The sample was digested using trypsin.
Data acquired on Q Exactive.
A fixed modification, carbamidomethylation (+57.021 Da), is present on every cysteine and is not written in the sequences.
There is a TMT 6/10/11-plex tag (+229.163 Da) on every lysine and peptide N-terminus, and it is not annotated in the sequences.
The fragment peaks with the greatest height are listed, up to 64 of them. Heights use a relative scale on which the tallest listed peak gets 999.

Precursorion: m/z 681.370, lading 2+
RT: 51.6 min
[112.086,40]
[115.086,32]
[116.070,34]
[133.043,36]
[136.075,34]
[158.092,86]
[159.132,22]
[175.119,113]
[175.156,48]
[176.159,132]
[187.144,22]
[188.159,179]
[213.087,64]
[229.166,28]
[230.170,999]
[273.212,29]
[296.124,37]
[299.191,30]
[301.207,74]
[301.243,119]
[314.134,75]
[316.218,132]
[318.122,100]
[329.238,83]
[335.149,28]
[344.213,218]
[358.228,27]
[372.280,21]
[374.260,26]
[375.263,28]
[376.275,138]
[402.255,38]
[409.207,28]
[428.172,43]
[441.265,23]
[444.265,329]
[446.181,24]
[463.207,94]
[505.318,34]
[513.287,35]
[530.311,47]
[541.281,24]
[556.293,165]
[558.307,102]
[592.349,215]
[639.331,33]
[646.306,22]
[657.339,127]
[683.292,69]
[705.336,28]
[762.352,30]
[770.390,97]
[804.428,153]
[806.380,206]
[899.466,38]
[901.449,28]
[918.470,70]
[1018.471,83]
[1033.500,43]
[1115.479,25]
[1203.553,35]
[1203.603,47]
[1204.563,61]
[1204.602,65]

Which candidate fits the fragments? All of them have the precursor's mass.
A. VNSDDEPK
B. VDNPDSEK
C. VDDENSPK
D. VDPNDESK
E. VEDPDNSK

B: VDNPDSEK. Series b and y, matched ions: 4 for A, 10 for B, 5 for C, 7 for D and 3 for E.

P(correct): 99%
What each peak is:
- 376.275: y1
- 505.318: y2
- 592.349: y3
- 804.428: y5
- 918.470: y6
- 1033.500: y7
- 329.238: b1
- 444.265: b2
- 558.307: b3
- 770.390: b5
- 901.449: y6-NH3
- 541.281: b3-NH3
- 301.243: a1
- 530.311: a3
- 230.170: tag ion